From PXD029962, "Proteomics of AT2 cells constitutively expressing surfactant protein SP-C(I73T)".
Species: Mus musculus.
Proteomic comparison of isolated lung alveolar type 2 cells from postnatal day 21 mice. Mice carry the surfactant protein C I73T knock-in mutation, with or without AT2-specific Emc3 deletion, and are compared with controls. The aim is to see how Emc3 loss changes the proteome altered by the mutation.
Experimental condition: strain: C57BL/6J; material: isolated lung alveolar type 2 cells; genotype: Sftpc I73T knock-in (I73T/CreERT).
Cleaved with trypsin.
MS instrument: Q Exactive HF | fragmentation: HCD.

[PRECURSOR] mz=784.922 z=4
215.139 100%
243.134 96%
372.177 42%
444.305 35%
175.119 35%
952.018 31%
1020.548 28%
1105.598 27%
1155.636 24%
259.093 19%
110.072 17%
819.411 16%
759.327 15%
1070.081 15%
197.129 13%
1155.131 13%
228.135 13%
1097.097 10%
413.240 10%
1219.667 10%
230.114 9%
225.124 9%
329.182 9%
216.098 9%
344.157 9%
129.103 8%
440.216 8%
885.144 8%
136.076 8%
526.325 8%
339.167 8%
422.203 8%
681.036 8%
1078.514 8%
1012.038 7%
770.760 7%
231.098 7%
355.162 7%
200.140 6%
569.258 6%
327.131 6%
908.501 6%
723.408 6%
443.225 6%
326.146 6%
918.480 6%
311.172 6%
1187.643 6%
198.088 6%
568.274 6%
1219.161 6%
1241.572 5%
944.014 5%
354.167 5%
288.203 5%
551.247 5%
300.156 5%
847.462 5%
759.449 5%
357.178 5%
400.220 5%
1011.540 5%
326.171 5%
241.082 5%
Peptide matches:
1. IEELNTQVAVHSEQIQISKTEVTDLRR 99%
Modifications: none; Calculated mass: 3135.6524 Da; Backbone bonds with an ion: 13 of 26; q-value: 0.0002; Organism: Mus musculus; Residues whose order the peaks leave open: I1-E2, L4-T6, E13-I15, Q16-E21, V22-D24, L25-R26
Ion assignments:
  110.072 immonium H
  175.119 y1
  198.088 int. NT-H2O
  200.140 int. LN-CO
  215.139 a2
  216.098 int. NT
  225.124 b2-H2O
  228.135 int. LN
  230.114 int. TQ
  231.098 int. TE
  241.082 int. EE-H2O
  243.134 b2
  259.093 int. EE
  311.172 int. LNT-H2O
  326.146 int. NTQ-H2O
  329.182 int. LNT
  339.167 int. ELN-H2O
  344.157 int. NTQ
  354.167 b3-H2O
  357.178 int. ELN
  372.177 b3
  400.220 int. TQVA
  443.225 int. NTQV
  444.305 y3
  723.408 y12++
  759.449 y6
  908.501 y15++
  952.018 y16++
  1011.540 y17-H2O++
  1012.038 y17-NH3++
  1020.548 y17++
  1070.081 y18++
  1105.598 y19++
  1155.131 y20++
  1155.636 y20++ M+1
  1187.643 y10-NH3
  1219.161 y21++
  1219.667 y21++ M+1
Probably co-isolated: FGSHC(+57.02)GIPEQYC(+57.02)VSGVNTWR [z=3] - b7 759.327, y7 819.411, y8 918.480, y9 1078.514, y10 1241.572